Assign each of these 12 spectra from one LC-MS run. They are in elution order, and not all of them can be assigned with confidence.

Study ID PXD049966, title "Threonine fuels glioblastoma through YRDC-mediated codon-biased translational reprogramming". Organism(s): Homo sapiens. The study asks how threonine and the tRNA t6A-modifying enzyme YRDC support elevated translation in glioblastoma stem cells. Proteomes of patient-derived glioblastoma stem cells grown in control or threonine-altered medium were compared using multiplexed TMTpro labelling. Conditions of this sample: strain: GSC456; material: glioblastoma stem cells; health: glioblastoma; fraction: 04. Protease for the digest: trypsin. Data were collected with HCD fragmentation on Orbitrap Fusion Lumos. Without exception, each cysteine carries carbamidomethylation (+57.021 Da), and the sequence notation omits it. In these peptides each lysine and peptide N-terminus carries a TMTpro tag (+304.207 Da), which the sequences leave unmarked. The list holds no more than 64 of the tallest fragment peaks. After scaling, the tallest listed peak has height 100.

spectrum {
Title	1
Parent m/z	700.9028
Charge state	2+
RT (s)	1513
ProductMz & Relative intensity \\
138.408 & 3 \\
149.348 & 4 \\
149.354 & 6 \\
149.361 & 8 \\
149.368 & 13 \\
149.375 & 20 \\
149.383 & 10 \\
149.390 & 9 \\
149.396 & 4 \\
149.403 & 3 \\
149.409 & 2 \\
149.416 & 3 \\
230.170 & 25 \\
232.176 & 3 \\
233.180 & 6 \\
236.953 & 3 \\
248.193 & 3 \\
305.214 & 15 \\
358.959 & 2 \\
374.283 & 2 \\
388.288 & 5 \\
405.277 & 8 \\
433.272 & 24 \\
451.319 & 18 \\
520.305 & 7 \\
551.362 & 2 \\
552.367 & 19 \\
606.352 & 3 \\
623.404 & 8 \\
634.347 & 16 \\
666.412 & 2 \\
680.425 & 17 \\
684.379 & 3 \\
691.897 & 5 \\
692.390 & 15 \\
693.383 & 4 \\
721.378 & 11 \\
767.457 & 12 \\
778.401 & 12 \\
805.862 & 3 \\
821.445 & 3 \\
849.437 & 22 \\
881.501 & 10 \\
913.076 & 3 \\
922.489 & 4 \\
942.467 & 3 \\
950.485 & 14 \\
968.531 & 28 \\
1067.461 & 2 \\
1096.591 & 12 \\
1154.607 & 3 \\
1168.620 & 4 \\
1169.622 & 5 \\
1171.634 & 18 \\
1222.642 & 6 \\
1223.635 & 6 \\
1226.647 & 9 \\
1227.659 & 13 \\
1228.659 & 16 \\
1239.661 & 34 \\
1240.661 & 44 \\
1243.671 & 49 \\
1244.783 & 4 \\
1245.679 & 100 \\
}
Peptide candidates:
* QSNSGATK - confident, 99%
Source protein: Nuclear receptor coactivator 6 (NCOA6, Q14686)
Precursor neutral mass: 1399.791 Da
Assignments:
m/z 968.531: y7
m/z 433.272: b1
m/z 849.437: b6
m/z 552.367: y2
m/z 451.319: y1
m/z 680.425: y4
m/z 634.347: b3
m/z 692.390: precursor-NH3^2
m/z 305.214: whole tag
m/z 950.485: b7
m/z 778.401: b5
m/z 767.457: y5
m/z 721.378: b4
m/z 881.501: y6
m/z 405.277: a1
m/z 623.404: y3
m/z 520.305: b2
m/z 691.897: precursor-H2O^2
m/z 693.383: a4
m/z 922.489: a7
m/z 606.352: a3
m/z 821.445: a6

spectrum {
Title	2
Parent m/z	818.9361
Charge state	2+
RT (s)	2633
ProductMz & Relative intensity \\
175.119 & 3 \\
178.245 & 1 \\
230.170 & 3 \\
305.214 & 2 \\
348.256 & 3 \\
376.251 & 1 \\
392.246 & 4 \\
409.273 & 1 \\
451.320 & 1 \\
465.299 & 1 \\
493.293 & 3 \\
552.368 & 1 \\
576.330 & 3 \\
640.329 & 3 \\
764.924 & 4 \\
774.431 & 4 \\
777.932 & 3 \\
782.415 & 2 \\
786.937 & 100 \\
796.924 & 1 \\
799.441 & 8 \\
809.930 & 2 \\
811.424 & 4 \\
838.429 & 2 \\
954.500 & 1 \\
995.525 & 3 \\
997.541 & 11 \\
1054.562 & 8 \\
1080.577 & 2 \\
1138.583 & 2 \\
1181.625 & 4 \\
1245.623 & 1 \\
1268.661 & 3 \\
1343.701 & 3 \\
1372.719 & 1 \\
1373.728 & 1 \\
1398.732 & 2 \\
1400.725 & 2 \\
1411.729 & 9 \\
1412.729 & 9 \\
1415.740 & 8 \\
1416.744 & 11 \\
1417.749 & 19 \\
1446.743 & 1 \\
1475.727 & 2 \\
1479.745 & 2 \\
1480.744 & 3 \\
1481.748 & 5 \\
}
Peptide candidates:
* STM(+15.99)PTPGNTAALR - fairly confident, 90%
Source protein: Conserved oligomeric Golgi complex subunit 5 (COG5, Q9UP83)
Precursor neutral mass: 1635.858 Da
Assignments:
m/z 786.937: precursor-CH4SO^2
m/z 997.541: y10
m/z 799.441: y8
m/z 392.246: b1
m/z 1181.625: y12-CH4SO
m/z 774.431: b5-CH4SO
m/z 493.293: b2
m/z 576.330: b3-CH4SO
m/z 175.119: y1
m/z 640.329: b3
m/z 838.429: b5
m/z 1080.577: y11-CH4SO
m/z 782.415: y8-NH3
m/z 305.214: whole tag
m/z 809.930: precursor-H2O^2
m/z 1245.623: y12
m/z 465.299: a2

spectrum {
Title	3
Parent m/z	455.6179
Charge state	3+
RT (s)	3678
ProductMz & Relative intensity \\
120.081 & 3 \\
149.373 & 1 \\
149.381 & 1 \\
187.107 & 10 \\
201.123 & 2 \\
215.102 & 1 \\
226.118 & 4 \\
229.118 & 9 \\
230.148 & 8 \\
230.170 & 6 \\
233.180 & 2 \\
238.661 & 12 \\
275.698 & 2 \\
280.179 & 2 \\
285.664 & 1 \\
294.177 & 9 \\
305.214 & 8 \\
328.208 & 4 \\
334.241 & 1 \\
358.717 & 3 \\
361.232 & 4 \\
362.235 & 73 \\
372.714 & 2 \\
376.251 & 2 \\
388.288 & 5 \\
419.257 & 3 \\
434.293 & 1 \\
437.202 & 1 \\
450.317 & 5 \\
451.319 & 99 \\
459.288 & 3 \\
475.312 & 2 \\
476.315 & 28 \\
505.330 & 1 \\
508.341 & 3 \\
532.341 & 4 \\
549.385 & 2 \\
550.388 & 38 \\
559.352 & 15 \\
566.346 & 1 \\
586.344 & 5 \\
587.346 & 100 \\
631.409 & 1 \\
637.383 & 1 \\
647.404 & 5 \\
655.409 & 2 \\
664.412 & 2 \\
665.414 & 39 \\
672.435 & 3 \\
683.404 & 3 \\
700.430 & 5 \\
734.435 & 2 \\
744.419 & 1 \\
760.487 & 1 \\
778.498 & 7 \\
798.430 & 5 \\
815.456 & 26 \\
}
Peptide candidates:
* GPQIDVK - tentative, 50%
* GPQLDVK - tentative, 50%
Precursor neutral mass: 1363.832 Da
Assignments for the leading candidate:
m/z 587.346: b3
m/z 451.319: y1
m/z 362.235: b1
m/z 665.414: y3
m/z 550.388: y2
m/z 815.456: b5
m/z 559.352: a3
m/z 187.107: int(DV-CO)
m/z 229.118: int(ID)
m/z 305.214: whole tag
m/z 778.498: y4
m/z 700.430: b4
m/z 647.404: y3-H2O
m/z 798.430: b5-NH3
m/z 226.118: int(PQ)
m/z 683.404: b4-NH3
m/z 459.288: b2
m/z 672.435: a4
m/z 275.698: y2^2
m/z 201.123: int(ID-CO)
m/z 215.102: int(DV)
m/z 434.293: y1-NH3
m/z 334.241: a1
m/z 760.487: y4-H2O

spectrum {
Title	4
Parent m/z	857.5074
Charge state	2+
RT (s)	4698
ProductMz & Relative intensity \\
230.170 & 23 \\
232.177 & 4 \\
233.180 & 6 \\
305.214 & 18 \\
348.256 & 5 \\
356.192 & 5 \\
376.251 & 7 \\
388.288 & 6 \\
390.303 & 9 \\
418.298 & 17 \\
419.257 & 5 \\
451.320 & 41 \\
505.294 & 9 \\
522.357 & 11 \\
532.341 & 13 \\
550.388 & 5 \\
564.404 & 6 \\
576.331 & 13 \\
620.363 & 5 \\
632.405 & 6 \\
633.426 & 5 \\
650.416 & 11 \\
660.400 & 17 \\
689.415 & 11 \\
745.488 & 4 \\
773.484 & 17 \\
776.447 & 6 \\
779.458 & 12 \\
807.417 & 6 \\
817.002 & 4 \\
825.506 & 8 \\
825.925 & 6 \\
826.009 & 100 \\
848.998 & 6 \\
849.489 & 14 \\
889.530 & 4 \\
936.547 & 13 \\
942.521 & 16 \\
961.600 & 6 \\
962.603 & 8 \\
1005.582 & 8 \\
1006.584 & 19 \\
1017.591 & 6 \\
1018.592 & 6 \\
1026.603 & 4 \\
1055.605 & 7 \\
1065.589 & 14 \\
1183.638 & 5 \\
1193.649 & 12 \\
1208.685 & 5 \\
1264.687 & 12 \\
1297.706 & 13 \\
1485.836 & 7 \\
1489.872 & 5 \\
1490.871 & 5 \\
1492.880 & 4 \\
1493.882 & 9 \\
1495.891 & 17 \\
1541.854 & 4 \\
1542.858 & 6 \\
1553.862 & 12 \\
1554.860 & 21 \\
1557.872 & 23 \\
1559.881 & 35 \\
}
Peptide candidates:
* AEAISLQM(+15.99)VK - confident, 99%
Source protein: TBC1 domain family member 15 (TBC1D15, Q8TC07)
Precursor neutral mass: 1713.000 Da
Assignments:
m/z 451.320: y1
m/z 305.214: whole tag
m/z 576.331: b3
m/z 689.415: b4
m/z 505.294: b2
m/z 825.506: precursor-CH4SO^2
m/z 376.251: b1
m/z 961.600: y6-CH4SO
m/z 776.447: b5
m/z 1018.592: b7 13C
m/z 848.998: precursor-NH3^2
m/z 1017.591: b7
m/z 550.388: y2
m/z 633.426: y3-CH4SO
m/z 348.256: a1
m/z 889.530: b6
Probable co-eluting peptide: INQLYEQAK, 2+, precursor 858.00. Ions: y2 522.357, b2 532.341, y3 650.416, b3 660.400, b4 773.484, y4 779.458, b5 936.547, y5 942.521, y6 1055.605, b6 1065.589, b7 1193.649, b8 1264.687, y8 1297.706

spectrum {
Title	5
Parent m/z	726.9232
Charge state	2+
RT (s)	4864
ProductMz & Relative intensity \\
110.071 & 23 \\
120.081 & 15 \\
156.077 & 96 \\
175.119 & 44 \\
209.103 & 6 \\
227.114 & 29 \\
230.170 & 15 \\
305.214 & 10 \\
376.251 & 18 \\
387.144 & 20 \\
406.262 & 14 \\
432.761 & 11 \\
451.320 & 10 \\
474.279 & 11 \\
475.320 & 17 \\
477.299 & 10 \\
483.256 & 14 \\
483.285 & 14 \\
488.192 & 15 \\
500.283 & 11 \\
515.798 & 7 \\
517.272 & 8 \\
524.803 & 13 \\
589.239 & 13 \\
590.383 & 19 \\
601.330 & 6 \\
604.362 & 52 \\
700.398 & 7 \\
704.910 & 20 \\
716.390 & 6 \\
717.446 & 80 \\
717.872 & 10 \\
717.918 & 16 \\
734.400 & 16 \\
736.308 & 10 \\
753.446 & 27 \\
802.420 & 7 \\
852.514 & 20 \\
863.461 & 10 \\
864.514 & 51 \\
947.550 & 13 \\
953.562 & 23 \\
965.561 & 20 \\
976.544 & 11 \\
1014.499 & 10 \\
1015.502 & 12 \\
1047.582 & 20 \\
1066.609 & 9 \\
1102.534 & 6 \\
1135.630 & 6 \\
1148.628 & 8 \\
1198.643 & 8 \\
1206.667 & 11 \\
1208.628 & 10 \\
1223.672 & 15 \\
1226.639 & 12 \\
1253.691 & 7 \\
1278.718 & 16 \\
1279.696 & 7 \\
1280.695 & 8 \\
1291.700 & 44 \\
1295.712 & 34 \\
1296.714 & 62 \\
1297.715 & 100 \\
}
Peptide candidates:
* TALYVTPLDR - confident, 99%
Source protein: CGG triplet repeat-binding protein 1 (CGGBP1, Q9UFW8)
Precursor neutral mass: 1451.832 Da
Assignments:
m/z 175.119: y1
m/z 753.446: b4
m/z 953.562: b6
m/z 1047.582: y9
m/z 852.514: b5
m/z 590.383: b3
m/z 717.918: precursor-H2O^2
m/z 1278.718: b9
m/z 483.256: y4-NH3
m/z 406.262: b1
m/z 976.544: y8
m/z 500.283: y4
m/z 305.214: whole tag
m/z 477.299: b2
m/z 863.461: y7
m/z 700.398: y6
m/z 601.330: y5

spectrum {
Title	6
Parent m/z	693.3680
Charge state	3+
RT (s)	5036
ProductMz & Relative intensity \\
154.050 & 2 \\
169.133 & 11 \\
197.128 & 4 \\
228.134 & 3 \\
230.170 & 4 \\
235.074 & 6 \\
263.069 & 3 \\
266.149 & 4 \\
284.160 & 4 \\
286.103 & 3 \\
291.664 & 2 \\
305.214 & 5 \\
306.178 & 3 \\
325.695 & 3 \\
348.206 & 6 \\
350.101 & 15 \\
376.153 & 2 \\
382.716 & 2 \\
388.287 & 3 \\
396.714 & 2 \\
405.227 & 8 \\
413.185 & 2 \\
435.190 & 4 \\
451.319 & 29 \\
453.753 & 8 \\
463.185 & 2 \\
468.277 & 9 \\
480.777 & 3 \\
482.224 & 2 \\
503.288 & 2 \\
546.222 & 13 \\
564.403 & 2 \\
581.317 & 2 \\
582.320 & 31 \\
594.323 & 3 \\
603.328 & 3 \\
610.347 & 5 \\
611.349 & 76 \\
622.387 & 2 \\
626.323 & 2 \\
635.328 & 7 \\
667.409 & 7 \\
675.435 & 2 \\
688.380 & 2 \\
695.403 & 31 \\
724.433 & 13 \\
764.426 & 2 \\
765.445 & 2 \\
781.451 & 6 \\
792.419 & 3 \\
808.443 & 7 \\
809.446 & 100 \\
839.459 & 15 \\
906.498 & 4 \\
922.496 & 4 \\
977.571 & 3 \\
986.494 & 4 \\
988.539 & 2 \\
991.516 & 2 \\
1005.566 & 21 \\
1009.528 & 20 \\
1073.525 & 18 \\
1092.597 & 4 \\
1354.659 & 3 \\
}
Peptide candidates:
* YNINPVSM(+15.99)DICK - confident, 99%
Source protein: Alpha-aminoadipic semialdehyde synthase, mitochondrial (AASS, Q9UDR5)
Precursor neutral mass: 2077.082 Da
Assignments:
m/z 809.446: b4
m/z 611.349: y2
m/z 695.403: b3
m/z 582.320: b2
m/z 451.319: y1
m/z 1005.566: b6
m/z 1009.528: y6-CH4SO
m/z 1073.525: y6
m/z 839.459: y4
m/z 350.101: int(SM(+15.99)D)
m/z 546.222: int(PVSM(+15.99)D)
m/z 724.433: y3
m/z 169.133: int(PV-CO)
m/z 468.277: b1
m/z 635.328: y8^2
m/z 667.409: a3
m/z 781.451: a4
m/z 235.074: int(SM(+15.99))
m/z 305.214: whole tag
m/z 906.498: b5
m/z 922.496: y5-CH4SO
m/z 284.160: int(PVS)
m/z 986.494: y5
m/z 266.149: int(PVS-H2O)
m/z 197.128: int(PV)
m/z 1092.597: b7
m/z 263.069: int(M(+15.99)D)
m/z 977.571: a6
m/z 603.328: y8-CH4SO^2
m/z 306.178: y2^2
m/z 1354.659: b9
m/z 594.323: y2-NH3
m/z 228.134: int(NI)
m/z 792.419: b4-NH3
m/z 463.185: int(SM(+15.99)DI)
m/z 988.539: b6-NH3
m/z 376.153: int(M(+15.99)DI)
m/z 626.323: y8-H2O^2

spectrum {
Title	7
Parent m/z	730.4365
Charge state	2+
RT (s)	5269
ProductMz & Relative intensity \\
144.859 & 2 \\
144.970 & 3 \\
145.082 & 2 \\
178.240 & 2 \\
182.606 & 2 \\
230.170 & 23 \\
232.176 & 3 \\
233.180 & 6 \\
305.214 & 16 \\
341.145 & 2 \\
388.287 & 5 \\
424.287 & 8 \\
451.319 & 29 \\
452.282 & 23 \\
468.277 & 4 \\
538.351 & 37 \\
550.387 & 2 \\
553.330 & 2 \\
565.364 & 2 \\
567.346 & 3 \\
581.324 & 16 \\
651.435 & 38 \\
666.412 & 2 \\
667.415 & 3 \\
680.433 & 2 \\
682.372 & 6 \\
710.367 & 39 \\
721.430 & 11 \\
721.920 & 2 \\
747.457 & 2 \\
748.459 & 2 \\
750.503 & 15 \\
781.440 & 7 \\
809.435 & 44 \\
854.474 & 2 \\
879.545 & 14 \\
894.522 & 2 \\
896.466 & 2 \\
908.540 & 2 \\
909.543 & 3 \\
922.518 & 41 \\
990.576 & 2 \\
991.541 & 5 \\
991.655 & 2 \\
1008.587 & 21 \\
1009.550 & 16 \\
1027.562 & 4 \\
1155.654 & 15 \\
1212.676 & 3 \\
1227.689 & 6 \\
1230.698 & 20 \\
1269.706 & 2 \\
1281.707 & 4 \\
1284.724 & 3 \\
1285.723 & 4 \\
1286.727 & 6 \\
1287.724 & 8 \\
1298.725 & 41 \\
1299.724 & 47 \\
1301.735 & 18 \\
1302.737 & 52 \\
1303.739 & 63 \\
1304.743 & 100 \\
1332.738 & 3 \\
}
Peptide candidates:
* FEEVLSK - leaning, 70%
* FEEVISK - doubtful, 30%
Precursor neutral mass: 1458.858 Da
Assignments for the leading candidate:
m/z 809.435: b4
m/z 922.518: b5
m/z 710.367: b3
m/z 651.435: y3
m/z 538.351: y2
m/z 451.319: y1
m/z 452.282: b1
m/z 1008.587: y6
m/z 581.324: b2
m/z 305.214: whole tag
m/z 1009.550: b6
m/z 750.503: y4
m/z 879.545: y5
m/z 721.430: precursor-H2O^2
m/z 424.287: a1
m/z 781.440: a4
m/z 682.372: a3
m/z 991.541: b6-H2O
m/z 990.576: y6-H2O
m/z 553.330: a2
m/z 721.920: precursor-NH3^2
m/z 894.522: a5

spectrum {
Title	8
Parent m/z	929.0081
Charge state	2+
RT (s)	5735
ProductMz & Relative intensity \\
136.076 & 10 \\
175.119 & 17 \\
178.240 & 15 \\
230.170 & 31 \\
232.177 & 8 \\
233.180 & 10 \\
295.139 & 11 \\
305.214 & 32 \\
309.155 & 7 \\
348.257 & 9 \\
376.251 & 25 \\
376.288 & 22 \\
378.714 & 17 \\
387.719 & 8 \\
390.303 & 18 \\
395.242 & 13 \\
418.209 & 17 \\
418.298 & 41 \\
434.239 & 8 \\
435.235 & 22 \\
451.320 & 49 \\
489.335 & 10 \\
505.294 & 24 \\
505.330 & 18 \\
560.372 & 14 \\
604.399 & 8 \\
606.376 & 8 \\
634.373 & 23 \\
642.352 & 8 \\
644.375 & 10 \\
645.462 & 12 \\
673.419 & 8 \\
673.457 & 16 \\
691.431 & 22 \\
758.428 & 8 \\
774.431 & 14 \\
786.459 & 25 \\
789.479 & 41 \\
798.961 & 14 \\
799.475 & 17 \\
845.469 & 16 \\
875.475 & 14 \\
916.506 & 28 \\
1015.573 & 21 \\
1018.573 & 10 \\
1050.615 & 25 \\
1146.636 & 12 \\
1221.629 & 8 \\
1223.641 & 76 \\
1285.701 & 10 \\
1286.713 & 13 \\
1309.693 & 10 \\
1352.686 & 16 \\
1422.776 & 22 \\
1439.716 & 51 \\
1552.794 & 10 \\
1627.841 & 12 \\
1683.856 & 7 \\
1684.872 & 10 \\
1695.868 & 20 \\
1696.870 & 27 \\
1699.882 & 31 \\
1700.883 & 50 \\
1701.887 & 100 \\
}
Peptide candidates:
* LSEPSSLQYLPYR - confident, 99%
Source protein: 3-hydroxy-3-methylglutaryl-coenzyme A reductase (HMGCR, P04035)
Precursor neutral mass: 1856.002 Da
Assignments:
m/z 1223.641: y10
m/z 1439.716: y12
m/z 418.298: b1
m/z 305.214: whole tag
m/z 634.373: b3
m/z 1422.776: b10
m/z 435.235: y3
m/z 390.303: a1
m/z 505.330: b2
m/z 418.209: y3-NH3
m/z 175.119: y1
m/z 1352.686: y11
m/z 1146.636: b8
m/z 1018.573: b7
m/z 1309.693: b9
m/z 136.076: Imm-Y
m/z 606.376: a3

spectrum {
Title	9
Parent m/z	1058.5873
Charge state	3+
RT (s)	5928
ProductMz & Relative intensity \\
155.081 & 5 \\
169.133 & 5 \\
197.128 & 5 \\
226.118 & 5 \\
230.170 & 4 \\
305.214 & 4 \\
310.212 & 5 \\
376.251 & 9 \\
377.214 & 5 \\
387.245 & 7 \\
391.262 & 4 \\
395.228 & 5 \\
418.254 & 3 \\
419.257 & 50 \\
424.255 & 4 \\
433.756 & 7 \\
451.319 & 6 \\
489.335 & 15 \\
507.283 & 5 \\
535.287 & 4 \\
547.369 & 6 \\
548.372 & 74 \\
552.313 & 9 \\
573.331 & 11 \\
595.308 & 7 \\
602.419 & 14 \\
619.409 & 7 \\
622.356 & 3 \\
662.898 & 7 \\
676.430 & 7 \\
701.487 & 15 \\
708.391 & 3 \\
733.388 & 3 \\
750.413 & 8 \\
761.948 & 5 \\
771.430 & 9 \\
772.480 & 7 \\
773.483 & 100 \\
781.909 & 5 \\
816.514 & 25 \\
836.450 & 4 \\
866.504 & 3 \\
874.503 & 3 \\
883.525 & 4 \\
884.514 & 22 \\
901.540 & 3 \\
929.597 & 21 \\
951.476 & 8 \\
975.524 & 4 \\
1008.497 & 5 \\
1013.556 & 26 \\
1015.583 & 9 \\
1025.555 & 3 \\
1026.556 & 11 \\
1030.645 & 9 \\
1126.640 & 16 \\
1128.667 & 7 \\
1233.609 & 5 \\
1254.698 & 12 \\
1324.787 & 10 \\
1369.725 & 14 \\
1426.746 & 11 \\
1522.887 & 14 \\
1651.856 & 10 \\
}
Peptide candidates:
* NPGPTLELQDGPGAPTPVLNQPGAPK - confident, 99%
Source protein: Ubiquitin carboxyl-terminal hydrolase 30 (USP30, Q70CQ3)
Precursor neutral mass: 3172.740 Da
Assignments:
m/z 773.483: y5
m/z 548.372: y2
m/z 419.257: b1
m/z 1013.556: b7
m/z 884.514: b6
m/z 1126.640: b8
m/z 1522.887: y12
m/z 1369.725: b10
m/z 1254.698: b9
m/z 573.331: b3
m/z 1426.746: b11
m/z 1324.787: y10
m/z 1651.856: b14
m/z 771.430: b5
m/z 1015.583: y7
m/z 552.313: int(PVLNQ)
m/z 676.430: y4
m/z 1128.667: y8
m/z 595.308: int(PGPTLE)
m/z 619.409: y3
m/z 662.898: y10^2
m/z 387.245: y5^2
m/z 451.319: y1
m/z 310.212: int(PVL)
m/z 226.118: int(QP)
m/z 155.081: int(PG)
m/z 395.228: int(PTPV)
m/z 197.128: int(PV)
m/z 169.133: int(PV-CO)
m/z 761.948: y12^2
m/z 424.255: int(PVLN)
m/z 305.214: whole tag
m/z 391.262: a1
m/z 622.356: int(PTPVLN)
m/z 901.540: y6
m/z 866.504: b6-H2O
m/z 874.503: y15^2

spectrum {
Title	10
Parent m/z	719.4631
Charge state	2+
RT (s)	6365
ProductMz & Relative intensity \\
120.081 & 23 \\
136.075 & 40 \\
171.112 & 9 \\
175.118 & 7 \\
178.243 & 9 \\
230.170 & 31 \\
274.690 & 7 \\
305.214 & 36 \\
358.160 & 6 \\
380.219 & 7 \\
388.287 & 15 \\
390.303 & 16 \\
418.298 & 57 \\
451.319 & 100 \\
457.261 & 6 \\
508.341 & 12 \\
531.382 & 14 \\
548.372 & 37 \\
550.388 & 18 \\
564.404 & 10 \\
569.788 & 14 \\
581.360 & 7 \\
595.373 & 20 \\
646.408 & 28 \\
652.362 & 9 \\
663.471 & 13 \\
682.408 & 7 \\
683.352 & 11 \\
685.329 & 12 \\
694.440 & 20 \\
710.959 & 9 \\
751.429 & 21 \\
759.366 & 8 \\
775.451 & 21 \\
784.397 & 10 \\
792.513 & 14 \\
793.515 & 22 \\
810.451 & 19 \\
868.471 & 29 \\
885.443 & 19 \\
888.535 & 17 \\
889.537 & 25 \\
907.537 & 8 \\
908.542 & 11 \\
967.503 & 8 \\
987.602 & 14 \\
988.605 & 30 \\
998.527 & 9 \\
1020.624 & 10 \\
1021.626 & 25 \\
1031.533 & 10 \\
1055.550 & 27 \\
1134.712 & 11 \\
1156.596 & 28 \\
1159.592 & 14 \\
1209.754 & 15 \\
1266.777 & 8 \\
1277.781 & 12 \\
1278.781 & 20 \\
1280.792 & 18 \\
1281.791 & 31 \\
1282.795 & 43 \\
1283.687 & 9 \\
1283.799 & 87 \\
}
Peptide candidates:
* ILDELVK - confident, 99%
Source protein: E3 ubiquitin-protein ligase RAD18 (RAD18, Q9NS91)
Precursor neutral mass: 1436.912 Da
Assignments:
m/z 451.319: y1
m/z 418.298: b1
m/z 305.214: whole tag
m/z 646.408: b3
m/z 889.537: y5-H2O
m/z 775.451: b4
m/z 550.388: y2
m/z 888.535: b5
m/z 390.303: a1
m/z 987.602: b6
m/z 792.513: y4
m/z 531.382: b2
m/z 663.471: y3
m/z 1020.624: y6
m/z 907.537: y5
m/z 358.160: int(LDE)

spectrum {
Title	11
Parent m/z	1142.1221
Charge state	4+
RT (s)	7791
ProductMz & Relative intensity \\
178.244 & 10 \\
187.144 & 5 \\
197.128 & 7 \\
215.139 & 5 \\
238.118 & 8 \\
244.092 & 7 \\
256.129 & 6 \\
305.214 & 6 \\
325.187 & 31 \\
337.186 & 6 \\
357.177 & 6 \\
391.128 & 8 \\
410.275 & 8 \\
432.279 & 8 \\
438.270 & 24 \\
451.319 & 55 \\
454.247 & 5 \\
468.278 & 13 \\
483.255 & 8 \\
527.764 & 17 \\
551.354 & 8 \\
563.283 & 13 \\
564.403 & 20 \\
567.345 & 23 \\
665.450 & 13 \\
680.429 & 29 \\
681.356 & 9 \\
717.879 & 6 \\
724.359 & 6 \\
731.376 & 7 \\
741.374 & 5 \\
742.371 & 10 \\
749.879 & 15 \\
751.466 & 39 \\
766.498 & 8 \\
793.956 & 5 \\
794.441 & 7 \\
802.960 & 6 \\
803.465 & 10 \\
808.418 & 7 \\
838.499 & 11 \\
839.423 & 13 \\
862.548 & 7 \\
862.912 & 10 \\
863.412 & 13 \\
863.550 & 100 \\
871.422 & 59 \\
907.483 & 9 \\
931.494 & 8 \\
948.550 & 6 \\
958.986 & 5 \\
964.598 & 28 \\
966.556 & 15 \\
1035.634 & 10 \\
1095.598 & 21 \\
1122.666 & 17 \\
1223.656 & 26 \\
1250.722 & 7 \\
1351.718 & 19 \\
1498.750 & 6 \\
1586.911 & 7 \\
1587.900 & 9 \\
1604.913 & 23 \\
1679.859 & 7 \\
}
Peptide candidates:
* YVLASQEQQM(+15.99)NEIVTIDQPVQIIPASVQSATPTTIK - confident, 99%
Source protein: GA-binding protein alpha chain (GABPA, Q06546)
Precursor neutral mass: 4564.459 Da
Assignments:
m/z 863.550: y5
m/z 451.319: y1
m/z 751.466: b4
m/z 325.187: int(QPV)
m/z 680.429: b3
m/z 964.598: y6
m/z 1223.656: b8
m/z 438.270: int(PVQI)
m/z 567.345: b2
m/z 1604.913: y13
m/z 1095.598: b7
m/z 564.403: y2
m/z 1351.718: b9
m/z 1122.666: y8
m/z 966.556: b6
m/z 468.278: b1
m/z 665.450: y3
m/z 838.499: b5
m/z 803.465: y13^2 13C
m/z 1035.634: y7
m/z 1587.900: y13-NH3
m/z 238.118: int(PAS-H2O)
m/z 551.354: int(PVQII)
m/z 483.255: int(PASVQ)
m/z 432.279: y5^2
m/z 766.498: y4
m/z 391.128: int(M(+15.99)NE)
m/z 1586.911: y13-H2O
m/z 794.441: y13-NH3^2
m/z 1250.722: y9
m/z 197.128: int(PV)
m/z 244.092: int(NE)
m/z 802.960: y13^2
m/z 256.129: int(PAS)
m/z 948.550: b6-H2O
m/z 305.214: whole tag
m/z 357.177: int(NEI)
m/z 1498.750: b10
m/z 793.956: y13-H2O^2
m/z 187.144: int(TI-CO)
m/z 215.139: int(TI)

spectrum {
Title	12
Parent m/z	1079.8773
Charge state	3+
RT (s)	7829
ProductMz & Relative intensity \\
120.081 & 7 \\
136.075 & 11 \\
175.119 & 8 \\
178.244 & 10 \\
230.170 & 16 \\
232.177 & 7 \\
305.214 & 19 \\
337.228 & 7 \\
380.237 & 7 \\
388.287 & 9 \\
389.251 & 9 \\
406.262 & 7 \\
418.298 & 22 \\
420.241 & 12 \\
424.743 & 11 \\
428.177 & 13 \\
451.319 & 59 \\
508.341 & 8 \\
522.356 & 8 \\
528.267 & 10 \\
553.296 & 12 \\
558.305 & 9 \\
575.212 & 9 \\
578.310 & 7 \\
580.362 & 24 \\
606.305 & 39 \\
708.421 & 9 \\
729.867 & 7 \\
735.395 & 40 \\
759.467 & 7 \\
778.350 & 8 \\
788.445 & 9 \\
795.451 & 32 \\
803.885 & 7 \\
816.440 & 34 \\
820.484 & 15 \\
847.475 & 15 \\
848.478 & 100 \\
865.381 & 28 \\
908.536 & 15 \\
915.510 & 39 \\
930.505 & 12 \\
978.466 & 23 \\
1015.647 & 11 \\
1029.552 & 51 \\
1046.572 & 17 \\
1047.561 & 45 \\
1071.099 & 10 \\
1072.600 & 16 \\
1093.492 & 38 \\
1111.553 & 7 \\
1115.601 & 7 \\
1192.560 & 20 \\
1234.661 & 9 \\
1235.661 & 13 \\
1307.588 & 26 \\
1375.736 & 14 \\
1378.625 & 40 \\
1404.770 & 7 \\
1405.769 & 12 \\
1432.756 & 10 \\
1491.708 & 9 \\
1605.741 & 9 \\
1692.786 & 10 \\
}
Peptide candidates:
* TQSNLPTSLEGLSNLADVDLSCNDLTR - confident, 99%
Source protein: Protein flightless-1 homolog (FLII, Q13045)
Precursor neutral mass: 3236.610 Da
Assignments:
m/z 848.478: b5
m/z 1029.552: b7-NH3
m/z 1378.625: y12
m/z 735.395: b4
m/z 1093.492: y9
m/z 865.381: y7
m/z 1307.588: y11
m/z 978.466: y8
m/z 1192.560: y10
m/z 305.214: whole tag
m/z 1046.572: b7
m/z 820.484: a5
m/z 1375.736: b10
m/z 1405.769: a11 13C
m/z 1432.756: b11
m/z 528.267: int(PTSLE)
m/z 1692.786: y15
m/z 389.251: y3
m/z 1491.708: y13
m/z 1605.741: y14
m/z 778.350: y6
m/z 175.119: y1
m/z 1404.770: a11
m/z 1115.601: b8-H2O
m/z 406.262: b1